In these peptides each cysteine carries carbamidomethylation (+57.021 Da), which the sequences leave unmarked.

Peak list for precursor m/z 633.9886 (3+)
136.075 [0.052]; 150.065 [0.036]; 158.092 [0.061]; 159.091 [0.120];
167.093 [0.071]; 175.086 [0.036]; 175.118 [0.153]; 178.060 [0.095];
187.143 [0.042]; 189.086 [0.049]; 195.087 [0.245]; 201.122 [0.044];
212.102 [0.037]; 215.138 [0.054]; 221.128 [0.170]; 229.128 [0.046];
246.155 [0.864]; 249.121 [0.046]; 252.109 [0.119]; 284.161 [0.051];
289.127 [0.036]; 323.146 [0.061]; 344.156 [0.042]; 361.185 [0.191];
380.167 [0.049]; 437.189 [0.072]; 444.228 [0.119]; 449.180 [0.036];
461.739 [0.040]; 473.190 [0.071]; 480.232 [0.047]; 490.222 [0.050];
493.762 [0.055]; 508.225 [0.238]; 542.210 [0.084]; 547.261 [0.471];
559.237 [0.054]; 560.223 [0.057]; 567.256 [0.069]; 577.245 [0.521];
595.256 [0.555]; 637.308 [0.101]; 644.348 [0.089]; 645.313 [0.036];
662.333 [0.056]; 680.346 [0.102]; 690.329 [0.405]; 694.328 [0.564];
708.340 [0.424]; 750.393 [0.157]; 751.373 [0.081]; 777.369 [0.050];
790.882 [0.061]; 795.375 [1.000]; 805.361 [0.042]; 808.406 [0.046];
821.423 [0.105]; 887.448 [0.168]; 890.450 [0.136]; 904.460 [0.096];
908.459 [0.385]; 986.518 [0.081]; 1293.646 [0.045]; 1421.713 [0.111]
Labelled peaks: 175.118 -> y1+, 246.155 -> y2+, 361.185 -> y3+, 547.261 -> y4+, 694.328 -> y5+, 795.375 -> y6+, 908.459 -> y7+, 1293.646 -> y12+, 1421.713 -> y14+, 808.406 -> y16++, 158.092 -> y1-NH3+, 229.128 -> y2-NH3+, 344.156 -> y3-NH3+, 777.369 -> y6-H2O+, 890.450 -> y7-H2O+, 167.093 -> int. GH-CO, 187.143 -> int. LT-CO, 195.087 -> int. GH, 201.122 -> int. SI, 215.138 -> int. LT, 221.128 -> int. TF-CO, 249.121 -> int. TF, 252.109 -> int. GHG, 323.146 -> int. GHGA, 449.180 -> int. FWD, 159.091 -> W immonium
Sequence: QRGHGAGGASILTFWDAR
How sure: 99%
Calculated mass: 1898.9500 Da | Explained intensity: 54% | Order taken from the database: Q1-R2, G3-H4, G5-A6, G7-I11

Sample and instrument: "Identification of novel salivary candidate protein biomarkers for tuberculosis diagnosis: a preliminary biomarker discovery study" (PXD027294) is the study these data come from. Sample from Homo sapiens. Sample details: material: saliva. The protease here was trypsin. Instrument: Q Exactive (fragmentation by HCD).